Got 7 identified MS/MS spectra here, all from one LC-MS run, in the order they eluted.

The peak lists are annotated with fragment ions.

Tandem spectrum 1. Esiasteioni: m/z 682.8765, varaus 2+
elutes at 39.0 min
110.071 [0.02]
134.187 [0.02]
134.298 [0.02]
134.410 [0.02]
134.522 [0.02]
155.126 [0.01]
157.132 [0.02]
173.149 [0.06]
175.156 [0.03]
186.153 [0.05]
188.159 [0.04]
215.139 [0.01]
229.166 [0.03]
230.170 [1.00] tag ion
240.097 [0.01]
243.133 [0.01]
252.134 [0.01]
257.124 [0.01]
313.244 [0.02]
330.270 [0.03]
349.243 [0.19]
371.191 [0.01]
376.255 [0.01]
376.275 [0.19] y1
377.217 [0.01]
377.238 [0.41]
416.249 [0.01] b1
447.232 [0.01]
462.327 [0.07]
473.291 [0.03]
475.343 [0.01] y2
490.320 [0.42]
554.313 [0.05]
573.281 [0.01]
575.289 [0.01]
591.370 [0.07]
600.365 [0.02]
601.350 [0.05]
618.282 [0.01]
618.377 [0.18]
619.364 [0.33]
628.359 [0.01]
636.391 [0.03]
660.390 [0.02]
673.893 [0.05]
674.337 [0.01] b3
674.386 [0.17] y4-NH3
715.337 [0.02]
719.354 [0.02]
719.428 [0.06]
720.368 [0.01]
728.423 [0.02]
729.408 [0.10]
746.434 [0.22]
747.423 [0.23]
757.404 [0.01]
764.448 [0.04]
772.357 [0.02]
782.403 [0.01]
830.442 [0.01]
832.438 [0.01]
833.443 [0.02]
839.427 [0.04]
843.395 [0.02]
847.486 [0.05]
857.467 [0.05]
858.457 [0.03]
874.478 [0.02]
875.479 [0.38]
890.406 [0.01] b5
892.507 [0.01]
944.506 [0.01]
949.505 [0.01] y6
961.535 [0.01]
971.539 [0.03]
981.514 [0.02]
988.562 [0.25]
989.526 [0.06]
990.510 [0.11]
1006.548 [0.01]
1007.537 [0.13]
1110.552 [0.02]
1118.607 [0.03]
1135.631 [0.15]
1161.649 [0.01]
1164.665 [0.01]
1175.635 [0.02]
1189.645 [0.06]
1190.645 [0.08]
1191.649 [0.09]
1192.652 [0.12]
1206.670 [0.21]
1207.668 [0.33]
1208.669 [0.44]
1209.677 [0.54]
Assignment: (tmt)-WEESEVK(tmt) (probable, 90%)
Modifications: a TMT 6/10/11-plex tag on the N-terminus and a TMT 6/10/11-plex tag on K7
Molecular formula: C56[13C]8H99N11[15N]2O19
Monoisotopic mass: 1363.7389 Da
Mass error: -0.4 ppm
Matched intensity: 18%
Further peaks fit a co-eluting peptide: (tmt)-FLEQQNK(tmt) (2+), giving 490.320 = b2 | 618.377 = y3 | 619.364 = b3 | 746.434 = y4 | 747.423 = b4 | 875.479 = b5 | 988.562 = y6 | 989.526 = b6

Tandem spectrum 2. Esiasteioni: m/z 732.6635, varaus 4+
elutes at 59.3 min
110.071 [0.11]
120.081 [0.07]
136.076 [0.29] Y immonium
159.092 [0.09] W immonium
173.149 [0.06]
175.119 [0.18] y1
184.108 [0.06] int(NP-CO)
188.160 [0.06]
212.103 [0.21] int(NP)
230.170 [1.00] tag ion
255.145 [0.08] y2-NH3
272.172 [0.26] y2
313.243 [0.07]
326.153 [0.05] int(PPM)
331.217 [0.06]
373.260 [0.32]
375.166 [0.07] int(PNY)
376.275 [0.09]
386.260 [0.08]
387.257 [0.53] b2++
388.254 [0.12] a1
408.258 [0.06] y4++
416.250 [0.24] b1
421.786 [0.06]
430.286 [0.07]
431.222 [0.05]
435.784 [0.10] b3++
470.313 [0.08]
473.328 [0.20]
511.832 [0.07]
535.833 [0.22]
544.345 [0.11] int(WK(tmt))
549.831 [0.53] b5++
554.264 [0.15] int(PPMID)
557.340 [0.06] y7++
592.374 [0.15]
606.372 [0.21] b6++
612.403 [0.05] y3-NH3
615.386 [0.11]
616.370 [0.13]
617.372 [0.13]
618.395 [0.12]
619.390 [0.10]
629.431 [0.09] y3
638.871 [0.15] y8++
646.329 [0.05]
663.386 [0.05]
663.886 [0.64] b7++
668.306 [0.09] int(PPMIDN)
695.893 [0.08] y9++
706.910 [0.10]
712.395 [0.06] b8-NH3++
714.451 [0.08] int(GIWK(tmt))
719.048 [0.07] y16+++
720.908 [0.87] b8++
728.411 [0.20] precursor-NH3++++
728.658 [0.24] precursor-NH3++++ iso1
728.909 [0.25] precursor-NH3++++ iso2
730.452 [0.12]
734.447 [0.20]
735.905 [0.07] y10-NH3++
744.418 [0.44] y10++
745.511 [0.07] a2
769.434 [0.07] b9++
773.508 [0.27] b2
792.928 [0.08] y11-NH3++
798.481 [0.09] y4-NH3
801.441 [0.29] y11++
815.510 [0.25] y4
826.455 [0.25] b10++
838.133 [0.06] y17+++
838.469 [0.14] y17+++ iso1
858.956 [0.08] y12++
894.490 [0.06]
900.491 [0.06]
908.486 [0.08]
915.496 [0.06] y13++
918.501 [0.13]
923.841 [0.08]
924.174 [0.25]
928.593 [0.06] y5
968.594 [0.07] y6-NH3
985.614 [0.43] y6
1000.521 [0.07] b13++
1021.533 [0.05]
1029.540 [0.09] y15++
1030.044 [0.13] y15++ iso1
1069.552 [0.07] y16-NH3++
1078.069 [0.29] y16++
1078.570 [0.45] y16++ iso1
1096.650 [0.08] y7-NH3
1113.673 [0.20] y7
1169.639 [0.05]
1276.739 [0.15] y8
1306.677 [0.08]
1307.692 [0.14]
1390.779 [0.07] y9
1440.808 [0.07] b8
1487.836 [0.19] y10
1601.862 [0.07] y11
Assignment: (tmt)-WK(tmt)PPMIDNPNYQGIWK(tmt)PR (secure, 99%)
Modifications: a TMT 6/10/11-plex tag on the N-terminus, a TMT 6/10/11-plex tag on K2 and a TMT 6/10/11-plex tag on K16
Molecular formula: C129[13C]12H214N31[15N]3O31S
Monoisotopic mass: 2926.6249 Da
Mass error: +0.0 ppm
Matched intensity: 76%

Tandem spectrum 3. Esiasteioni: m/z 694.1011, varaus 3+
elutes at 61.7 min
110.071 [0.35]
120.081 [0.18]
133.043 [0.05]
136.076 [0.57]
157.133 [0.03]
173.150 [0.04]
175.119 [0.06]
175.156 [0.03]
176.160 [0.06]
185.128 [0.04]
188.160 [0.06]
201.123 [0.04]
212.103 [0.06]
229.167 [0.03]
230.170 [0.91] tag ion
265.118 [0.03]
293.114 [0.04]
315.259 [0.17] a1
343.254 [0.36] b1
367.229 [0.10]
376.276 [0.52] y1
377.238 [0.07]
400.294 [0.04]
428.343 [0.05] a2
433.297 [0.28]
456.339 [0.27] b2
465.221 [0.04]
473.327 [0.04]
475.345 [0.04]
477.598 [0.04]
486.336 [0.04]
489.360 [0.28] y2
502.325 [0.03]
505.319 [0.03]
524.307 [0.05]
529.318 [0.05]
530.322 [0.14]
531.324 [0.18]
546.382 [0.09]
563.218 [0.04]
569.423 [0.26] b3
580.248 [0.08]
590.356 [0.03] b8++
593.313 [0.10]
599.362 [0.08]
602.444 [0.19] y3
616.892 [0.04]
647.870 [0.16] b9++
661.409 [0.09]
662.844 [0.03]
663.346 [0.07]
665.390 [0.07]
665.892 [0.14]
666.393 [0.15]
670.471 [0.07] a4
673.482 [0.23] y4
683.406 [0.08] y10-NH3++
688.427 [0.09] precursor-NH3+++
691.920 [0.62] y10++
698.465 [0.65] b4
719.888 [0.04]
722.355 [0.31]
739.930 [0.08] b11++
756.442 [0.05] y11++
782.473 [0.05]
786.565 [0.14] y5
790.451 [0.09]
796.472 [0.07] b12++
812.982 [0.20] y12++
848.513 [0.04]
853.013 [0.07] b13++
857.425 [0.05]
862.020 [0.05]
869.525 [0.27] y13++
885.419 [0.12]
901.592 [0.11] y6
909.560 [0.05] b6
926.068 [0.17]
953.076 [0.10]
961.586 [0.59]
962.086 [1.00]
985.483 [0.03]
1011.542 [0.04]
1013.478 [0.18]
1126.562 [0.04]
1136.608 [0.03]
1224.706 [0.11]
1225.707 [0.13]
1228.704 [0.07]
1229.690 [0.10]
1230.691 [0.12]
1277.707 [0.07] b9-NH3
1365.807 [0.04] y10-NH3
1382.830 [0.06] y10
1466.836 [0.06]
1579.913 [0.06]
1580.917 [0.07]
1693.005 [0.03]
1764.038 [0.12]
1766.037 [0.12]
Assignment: (tmt)-LILEPNNRDIALLK(tmt) (secure, 99%)
Modifications: a TMT 6/10/11-plex tag on the N-terminus and a TMT 6/10/11-plex tag on K14
Molecular formula: C89[13C]8H168N22[15N]2O25
Monoisotopic mass: 2079.2822 Da
Mass error: -0.3 ppm
Matched intensity: 44%

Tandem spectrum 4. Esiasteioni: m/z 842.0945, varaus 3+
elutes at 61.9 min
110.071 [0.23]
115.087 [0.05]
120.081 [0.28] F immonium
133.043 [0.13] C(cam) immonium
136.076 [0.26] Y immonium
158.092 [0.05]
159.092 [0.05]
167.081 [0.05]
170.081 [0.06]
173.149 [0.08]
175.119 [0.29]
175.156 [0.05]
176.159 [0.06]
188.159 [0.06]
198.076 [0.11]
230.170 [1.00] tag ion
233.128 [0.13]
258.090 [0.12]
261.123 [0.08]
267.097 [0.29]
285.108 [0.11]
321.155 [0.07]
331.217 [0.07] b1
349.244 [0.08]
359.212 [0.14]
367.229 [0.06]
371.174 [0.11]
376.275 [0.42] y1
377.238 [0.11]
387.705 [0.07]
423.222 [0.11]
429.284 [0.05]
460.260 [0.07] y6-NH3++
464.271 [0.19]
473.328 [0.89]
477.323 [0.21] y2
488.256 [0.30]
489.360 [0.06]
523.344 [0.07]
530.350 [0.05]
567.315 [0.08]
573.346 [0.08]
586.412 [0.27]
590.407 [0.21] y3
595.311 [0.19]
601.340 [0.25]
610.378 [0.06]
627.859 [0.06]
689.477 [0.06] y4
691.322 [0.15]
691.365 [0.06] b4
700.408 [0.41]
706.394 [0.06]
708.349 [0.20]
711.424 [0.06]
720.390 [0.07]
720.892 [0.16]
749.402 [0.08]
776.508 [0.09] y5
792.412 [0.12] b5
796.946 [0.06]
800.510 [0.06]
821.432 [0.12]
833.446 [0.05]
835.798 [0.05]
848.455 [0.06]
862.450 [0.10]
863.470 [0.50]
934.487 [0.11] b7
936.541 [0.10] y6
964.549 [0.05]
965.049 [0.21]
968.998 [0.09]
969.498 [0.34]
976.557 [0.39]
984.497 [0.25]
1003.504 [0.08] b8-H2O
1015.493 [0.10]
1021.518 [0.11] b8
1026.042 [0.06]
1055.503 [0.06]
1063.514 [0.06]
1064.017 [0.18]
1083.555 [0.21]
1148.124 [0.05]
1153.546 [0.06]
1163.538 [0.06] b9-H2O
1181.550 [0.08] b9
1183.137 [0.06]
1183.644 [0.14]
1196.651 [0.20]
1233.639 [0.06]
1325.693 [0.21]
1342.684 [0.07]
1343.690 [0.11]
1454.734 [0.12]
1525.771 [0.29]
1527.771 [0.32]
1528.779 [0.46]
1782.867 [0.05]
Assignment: (tmt)-TC(cam)SLTAASC(cam)PYFC(cam)SVLTK(tmt) (secure, 99%)
Modifications: a TMT 6/10/11-plex tag on the N-terminus, carbamidomethylation on C2, carbamidomethylation on C9, carbamidomethylation on C13 and a TMT 6/10/11-plex tag on K18
Molecular formula: C104[13C]8H180N24[15N]2O33S3
Monoisotopic mass: 2523.2577 Da
Mass error: +1.6 ppm
Matched intensity: 23%
Further peaks fit a co-eluting peptide: (tmt)-EEIVYLPC(cam)IYR (2+), giving 175.119 = y1 | 488.256 = b2 | 601.340 = b3 | 700.408 = b4 | 708.349 = y5 | 821.432 = y6 | 863.470 = b5 | 976.557 = b6 | 984.497 = y7 | 1196.651 = y9 | 1233.639 = b8 | 1325.693 = y10

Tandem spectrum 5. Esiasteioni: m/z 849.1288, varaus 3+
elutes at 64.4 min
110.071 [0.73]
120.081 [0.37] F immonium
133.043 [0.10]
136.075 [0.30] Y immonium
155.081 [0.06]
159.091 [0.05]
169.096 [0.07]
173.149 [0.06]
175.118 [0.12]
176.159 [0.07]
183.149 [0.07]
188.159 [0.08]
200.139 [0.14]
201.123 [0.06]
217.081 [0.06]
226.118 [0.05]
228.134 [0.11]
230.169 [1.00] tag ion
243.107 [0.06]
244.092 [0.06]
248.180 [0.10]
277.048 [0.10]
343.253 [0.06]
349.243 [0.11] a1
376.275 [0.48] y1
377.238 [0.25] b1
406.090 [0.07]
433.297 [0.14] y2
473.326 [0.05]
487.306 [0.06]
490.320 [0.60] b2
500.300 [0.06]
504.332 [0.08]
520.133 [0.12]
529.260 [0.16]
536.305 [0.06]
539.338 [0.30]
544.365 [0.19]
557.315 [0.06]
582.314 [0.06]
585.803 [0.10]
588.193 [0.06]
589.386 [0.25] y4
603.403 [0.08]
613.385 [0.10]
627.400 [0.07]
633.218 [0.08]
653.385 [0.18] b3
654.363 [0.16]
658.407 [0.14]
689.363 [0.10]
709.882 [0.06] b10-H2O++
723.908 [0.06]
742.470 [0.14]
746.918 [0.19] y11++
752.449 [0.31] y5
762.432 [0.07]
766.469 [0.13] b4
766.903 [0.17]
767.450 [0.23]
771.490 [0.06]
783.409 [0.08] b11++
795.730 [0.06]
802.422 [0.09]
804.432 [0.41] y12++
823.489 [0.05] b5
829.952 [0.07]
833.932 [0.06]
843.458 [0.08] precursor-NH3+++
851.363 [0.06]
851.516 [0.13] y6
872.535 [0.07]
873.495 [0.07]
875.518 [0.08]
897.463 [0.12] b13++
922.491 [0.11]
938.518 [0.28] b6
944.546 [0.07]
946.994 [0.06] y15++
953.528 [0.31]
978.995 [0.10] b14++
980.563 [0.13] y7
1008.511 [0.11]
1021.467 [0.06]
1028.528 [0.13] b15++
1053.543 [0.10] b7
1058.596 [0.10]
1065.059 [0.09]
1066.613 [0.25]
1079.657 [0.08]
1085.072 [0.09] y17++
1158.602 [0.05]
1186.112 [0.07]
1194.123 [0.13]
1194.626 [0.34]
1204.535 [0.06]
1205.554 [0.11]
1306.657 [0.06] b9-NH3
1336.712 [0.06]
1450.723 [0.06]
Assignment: (tmt)-FLYLGDDRNIEEVYVGGK(tmt) (secure, 99%)
Modifications: a TMT 6/10/11-plex tag on the N-terminus and a TMT 6/10/11-plex tag on K18
Molecular formula: C111[13C]8H183N25[15N]2O34
Monoisotopic mass: 2544.3630 Da
Mass error: +0.6 ppm
Matched intensity: 45%

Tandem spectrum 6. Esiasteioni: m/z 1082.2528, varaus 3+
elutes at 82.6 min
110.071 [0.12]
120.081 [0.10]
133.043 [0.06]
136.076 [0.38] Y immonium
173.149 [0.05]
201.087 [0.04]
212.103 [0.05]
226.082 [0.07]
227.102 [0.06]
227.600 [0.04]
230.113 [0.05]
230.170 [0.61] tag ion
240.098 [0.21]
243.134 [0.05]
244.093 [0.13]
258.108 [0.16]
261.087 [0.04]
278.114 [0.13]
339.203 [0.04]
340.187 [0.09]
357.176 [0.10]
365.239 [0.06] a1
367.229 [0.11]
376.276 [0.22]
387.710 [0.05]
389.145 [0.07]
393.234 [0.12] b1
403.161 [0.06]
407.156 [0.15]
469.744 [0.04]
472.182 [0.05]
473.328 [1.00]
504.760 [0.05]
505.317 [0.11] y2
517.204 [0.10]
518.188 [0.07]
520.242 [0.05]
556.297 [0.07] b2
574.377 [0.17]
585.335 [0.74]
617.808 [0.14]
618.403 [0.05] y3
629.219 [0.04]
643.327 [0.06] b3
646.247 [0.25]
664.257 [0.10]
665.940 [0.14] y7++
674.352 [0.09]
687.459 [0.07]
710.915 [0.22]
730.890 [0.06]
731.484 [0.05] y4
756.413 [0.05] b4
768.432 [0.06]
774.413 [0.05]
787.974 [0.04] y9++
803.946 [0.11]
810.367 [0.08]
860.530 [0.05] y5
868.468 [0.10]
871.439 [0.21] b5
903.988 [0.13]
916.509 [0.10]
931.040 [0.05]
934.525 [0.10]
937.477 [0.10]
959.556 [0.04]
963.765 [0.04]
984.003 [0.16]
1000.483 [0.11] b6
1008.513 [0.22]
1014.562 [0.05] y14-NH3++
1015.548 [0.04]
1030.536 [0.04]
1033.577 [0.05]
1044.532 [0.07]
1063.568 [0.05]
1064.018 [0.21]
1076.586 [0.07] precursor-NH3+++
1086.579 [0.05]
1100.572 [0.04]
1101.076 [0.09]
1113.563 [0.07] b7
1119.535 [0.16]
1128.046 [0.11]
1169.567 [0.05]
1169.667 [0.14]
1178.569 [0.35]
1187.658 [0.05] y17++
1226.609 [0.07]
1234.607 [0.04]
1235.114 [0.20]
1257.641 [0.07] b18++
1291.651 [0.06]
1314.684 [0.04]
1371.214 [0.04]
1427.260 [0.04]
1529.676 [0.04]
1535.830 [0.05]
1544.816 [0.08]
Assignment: (tmt)-YYSLDELSQGGVEEDLK(tmt)ELLK(tmt)E (secure, 99%)
Modifications: a TMT 6/10/11-plex tag on the N-terminus, a TMT 6/10/11-plex tag on K17 and a TMT 6/10/11-plex tag on K21
Molecular formula: C137[13C]12H237N28[15N]3O48
Monoisotopic mass: 3243.7371 Da
Mass error: -0.2 ppm
Matched intensity: 21%

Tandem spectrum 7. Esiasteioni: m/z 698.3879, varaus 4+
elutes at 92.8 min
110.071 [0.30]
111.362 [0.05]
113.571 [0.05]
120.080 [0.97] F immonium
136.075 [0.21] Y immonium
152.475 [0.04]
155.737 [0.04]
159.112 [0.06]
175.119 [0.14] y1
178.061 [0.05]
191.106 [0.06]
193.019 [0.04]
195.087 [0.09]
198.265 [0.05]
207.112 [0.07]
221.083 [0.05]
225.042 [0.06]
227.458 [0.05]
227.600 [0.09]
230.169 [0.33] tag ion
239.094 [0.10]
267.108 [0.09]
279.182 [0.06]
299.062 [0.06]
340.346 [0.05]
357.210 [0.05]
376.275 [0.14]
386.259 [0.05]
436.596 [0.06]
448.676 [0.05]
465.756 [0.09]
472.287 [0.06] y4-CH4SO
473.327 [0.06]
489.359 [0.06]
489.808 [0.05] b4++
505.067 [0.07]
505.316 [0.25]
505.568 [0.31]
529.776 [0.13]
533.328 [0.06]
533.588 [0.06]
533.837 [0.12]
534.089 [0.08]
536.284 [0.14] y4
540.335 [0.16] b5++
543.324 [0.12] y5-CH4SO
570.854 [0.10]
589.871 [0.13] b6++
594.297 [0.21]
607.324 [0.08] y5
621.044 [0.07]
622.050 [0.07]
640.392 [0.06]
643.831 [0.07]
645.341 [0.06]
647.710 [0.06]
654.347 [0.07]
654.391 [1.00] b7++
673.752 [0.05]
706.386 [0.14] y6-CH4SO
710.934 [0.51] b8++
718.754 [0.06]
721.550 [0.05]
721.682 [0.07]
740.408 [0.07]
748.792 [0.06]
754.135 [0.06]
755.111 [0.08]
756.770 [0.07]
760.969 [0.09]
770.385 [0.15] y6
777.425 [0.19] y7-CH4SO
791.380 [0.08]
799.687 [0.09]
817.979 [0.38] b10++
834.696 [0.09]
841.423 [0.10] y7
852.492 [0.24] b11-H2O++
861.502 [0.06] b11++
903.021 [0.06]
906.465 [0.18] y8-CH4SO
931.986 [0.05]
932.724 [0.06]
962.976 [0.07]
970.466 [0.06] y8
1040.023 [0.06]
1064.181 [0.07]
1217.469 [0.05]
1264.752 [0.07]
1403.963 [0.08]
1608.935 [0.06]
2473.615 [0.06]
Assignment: (tmt)-FK(tmt)PFTVEIVDSVEAYATM(ox)LR (probable, 90%)
Modifications: a TMT 6/10/11-plex tag on the N-terminus, a TMT 6/10/11-plex tag on K2 and oxidation on M18
Molecular formula: C123[13C]8H206N26[15N]2O36S
Monoisotopic mass: 2789.5079 Da
Mass error: +5.2 ppm
Matched intensity: 49%

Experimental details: Sampled organism(s): Mus musculus. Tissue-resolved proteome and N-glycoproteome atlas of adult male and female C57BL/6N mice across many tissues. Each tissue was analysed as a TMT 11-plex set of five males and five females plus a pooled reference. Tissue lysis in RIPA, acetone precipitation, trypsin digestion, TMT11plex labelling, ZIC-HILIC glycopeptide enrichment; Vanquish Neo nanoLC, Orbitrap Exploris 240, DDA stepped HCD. Proteolysis: trypsin. How were the spectra acquired? On Orbitrap Exploris 240, using HCD.